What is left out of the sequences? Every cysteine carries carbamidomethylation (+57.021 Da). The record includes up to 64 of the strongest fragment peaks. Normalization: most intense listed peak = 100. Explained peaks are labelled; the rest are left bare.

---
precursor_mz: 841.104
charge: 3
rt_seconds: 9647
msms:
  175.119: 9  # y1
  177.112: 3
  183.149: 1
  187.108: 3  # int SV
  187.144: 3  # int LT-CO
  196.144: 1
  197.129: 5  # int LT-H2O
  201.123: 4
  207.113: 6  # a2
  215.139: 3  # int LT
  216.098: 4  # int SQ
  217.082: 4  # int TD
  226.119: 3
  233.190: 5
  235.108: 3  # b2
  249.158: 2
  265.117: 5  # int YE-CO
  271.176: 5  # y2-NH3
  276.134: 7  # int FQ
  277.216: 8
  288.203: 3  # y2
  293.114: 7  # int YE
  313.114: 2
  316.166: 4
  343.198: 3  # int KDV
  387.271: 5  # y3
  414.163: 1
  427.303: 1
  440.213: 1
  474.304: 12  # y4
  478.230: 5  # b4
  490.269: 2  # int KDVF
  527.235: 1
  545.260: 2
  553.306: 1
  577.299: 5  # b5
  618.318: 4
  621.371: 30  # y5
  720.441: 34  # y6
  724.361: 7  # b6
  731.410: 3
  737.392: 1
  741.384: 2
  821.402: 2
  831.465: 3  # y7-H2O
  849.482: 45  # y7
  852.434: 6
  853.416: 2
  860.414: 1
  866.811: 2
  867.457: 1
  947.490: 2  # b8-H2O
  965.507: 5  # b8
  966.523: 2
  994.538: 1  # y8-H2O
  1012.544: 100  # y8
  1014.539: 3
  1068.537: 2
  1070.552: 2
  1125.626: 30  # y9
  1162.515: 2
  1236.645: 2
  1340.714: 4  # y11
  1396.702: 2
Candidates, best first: {"AYKDVFQLTDSQIYEVFSVIR": "firm"}
PTMs: none
Formula: C117H177N27O35
Backbone bonds with an ion: 15 of 20
Neutral mass: 2520.290 Da
Termini: one end was not made by the enzyme

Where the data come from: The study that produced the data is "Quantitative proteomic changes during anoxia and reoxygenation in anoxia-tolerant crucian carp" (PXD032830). Sample conditions: organism: Carassius carassius. Protease: trypsin. The measurements were made on Q Exactive.